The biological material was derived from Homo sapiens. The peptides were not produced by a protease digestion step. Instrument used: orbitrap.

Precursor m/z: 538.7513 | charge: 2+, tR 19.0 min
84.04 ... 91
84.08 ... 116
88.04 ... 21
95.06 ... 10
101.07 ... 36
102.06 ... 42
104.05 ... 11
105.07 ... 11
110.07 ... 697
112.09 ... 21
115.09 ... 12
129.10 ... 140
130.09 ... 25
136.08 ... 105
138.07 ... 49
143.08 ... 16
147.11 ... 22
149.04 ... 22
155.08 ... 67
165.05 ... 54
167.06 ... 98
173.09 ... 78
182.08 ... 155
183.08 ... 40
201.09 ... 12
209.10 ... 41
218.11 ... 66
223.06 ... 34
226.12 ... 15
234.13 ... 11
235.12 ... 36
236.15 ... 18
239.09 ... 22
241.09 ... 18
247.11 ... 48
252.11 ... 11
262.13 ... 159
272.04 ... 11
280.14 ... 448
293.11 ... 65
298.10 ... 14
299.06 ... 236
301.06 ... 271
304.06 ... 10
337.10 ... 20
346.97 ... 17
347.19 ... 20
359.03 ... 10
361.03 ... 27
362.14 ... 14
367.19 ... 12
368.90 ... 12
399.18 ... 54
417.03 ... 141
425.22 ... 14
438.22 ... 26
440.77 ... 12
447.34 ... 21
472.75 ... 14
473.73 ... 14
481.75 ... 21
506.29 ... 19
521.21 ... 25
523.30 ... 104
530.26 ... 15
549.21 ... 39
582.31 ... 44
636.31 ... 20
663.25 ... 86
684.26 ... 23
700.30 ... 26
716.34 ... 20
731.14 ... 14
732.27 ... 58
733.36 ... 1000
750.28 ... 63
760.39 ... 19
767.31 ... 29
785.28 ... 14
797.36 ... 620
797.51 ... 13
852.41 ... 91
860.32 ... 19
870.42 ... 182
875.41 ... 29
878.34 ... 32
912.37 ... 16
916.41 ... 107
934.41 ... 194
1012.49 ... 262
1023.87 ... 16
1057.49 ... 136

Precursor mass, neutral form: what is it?
(m/z − 1.00728) × 2 = 1075.488 Da.

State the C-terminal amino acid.
Tyrosine, written Y.

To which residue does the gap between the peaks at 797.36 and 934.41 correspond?
The two peaks differ by 137.05; this matches histidine (H), residue mass 137.06.

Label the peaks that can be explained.
104.05 is imm(M) | 110.07 is imm(H) | 112.09 is imm(R-NH3) | 115.09 is a2 | 136.08 is imm(Y) | 143.08 is b2 | 182.08 is y1 | 262.13 is b3-H2O | 280.14 is b3 | 399.18 is y6++ | 636.31 is y5-CH4SO | 700.30 is y5 | 733.36 is y6-CH4SO | 797.36 is y6 | 870.42 is y7-CH4SO | 916.41 is y7-H2O | 934.41 is y7

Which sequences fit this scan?
AAHPNM[Oxidation]RTY, 0.95

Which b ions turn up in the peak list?
b2 and b3.